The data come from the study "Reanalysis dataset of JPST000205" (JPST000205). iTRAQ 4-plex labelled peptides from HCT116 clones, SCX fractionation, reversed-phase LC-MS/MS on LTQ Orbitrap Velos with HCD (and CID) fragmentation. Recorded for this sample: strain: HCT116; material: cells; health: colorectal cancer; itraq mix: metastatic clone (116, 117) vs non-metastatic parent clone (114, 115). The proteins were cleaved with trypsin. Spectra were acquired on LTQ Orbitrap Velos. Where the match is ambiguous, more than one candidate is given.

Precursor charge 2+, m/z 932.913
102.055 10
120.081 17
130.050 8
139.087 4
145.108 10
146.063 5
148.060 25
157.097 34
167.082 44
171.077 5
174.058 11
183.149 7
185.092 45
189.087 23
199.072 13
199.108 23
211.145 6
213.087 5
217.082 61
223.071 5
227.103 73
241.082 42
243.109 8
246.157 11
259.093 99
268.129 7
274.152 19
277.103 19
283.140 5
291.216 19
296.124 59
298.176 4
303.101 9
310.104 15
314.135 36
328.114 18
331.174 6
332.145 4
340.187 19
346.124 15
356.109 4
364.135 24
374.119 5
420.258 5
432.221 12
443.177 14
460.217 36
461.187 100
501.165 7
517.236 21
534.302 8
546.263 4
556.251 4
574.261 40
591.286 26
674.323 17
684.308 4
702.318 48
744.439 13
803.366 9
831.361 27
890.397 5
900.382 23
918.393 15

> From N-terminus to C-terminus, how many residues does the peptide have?
16 residues.

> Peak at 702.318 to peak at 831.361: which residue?
The gap comes to 129.043. The residue that fits is glutamate (E), residue mass 129.043.

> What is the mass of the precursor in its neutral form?
In daltons, 1863.811, from (m/z − 1.00728) × 2.

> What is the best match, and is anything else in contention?
#1 (+144.10)-EGEGGQESFPELPSEE [very high, 99%]

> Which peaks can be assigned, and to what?
- 102.055: imm(E)
- 120.081: imm(F)
- 130.050: y1-H2O
- 145.108: cleaved tag
- 148.060: y1
- 157.097: internal PS-CO
- 167.082: internal PS-H2O
- 183.149: internal LP-CO
- 185.092: internal PS
- 189.087: internal ES-CO
- 199.072: internal ES-H2O
- 199.108: internal PE-CO
- 211.145: internal LP
- 217.082: internal ES
- 227.103: internal PE
- 243.109: internal GGQ
- 246.157: a1
- 259.093: y2-H2O
- 274.152: b1
- 277.103: y2
- 296.124: internal PSE-H2O
- 298.176: internal LPS
- 314.135: internal PSE
- 331.174: b2
- 340.187: internal PEL
- 346.124: y3-H2O
- 364.135: y3
- 432.221: a3
- 443.177: y4-H2O
- 460.217: b3
- 461.187: y4
- 517.236: b4
- 546.263: a5
- 556.251: b5-H2O
- 574.261: b5
- 674.323: a6
- 684.308: b6-H2O
- 702.318: b6
- 803.366: a7
- 831.361: b7
- 890.397: a8
- 900.382: b8-H2O
- 918.393: b8

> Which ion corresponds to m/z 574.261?
mz=574.261; ion=b5; description=the first 5 residues (EGEGG), charge 1+

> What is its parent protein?
Protein Niban 1 (NIBAN1, Q9BZQ8), residues 913 to 928.

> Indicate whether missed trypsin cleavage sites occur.
No, none.

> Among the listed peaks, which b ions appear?
b1, b2, b3, b4, b5, b6, b7 and b8.